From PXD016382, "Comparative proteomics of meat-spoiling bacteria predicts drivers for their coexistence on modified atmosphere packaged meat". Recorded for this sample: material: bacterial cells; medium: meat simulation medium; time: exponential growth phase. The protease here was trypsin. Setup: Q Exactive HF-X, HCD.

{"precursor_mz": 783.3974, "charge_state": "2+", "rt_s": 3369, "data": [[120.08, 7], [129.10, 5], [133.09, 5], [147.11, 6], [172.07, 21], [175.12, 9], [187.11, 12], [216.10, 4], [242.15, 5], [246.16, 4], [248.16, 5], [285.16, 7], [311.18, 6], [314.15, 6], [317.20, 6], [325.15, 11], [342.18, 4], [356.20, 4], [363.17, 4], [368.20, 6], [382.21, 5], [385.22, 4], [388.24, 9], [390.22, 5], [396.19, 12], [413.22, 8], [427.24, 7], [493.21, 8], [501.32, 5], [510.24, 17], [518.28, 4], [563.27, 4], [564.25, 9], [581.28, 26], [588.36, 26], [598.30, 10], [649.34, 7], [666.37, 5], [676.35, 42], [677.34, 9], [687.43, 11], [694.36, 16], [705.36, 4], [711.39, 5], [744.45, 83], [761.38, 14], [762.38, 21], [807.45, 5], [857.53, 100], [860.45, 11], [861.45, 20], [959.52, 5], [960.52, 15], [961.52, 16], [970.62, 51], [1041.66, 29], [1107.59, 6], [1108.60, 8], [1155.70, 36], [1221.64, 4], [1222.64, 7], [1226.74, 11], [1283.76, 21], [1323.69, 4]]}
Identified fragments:
mz,ion
147.11,y1 +K
248.16,y2 +T
676.35,y11^2
187.11,a2
120.08,imm. F
Proposed peptides:
1. DVPEDHFIFFATK, 0.65
Observed mass: 1564.780 Da